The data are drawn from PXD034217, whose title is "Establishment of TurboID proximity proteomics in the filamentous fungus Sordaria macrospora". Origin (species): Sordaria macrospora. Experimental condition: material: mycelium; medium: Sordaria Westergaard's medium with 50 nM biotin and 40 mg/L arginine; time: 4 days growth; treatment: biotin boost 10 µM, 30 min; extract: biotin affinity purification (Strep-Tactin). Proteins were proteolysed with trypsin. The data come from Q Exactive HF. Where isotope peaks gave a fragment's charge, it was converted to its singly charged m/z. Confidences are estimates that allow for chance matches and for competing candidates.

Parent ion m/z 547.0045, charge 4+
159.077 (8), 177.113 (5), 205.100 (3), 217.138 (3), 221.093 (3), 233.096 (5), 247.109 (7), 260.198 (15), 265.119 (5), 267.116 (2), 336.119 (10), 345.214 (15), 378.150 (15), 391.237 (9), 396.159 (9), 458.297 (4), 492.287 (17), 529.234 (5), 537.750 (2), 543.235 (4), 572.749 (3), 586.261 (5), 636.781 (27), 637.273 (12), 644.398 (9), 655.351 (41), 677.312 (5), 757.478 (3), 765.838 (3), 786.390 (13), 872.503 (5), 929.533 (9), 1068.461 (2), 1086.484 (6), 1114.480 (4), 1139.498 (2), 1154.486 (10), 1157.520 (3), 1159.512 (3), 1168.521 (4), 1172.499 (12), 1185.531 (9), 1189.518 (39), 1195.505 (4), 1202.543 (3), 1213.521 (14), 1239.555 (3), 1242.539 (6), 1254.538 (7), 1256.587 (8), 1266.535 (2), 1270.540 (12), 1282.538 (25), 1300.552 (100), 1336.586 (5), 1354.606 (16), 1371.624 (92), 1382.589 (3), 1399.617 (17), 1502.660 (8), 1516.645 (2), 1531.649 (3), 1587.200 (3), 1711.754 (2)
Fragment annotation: [(260.198, "y2"), (391.237, "y3"), (492.287, "y4"), (655.351, "y5"), (786.390, "y6"), (1172.499, "b11"), (1300.552, "b12"), (1399.617, "b13"), (1154.486, "b11-H2O"), (1282.538, "b12-H2O"), (1382.589, "b13-NH3"), (1371.624, "a13"), (378.150, "internal MYT-H2O"), (396.159, "internal MYT")]
First choice: DANAALLSQYSQVMYTMLK, carrying a calcium ion in place of two protons (+37.947 Da) at an undetermined site
Match probability: 0.40
Not ruled out: other [0.60]
Observed mass: 2183.989 Da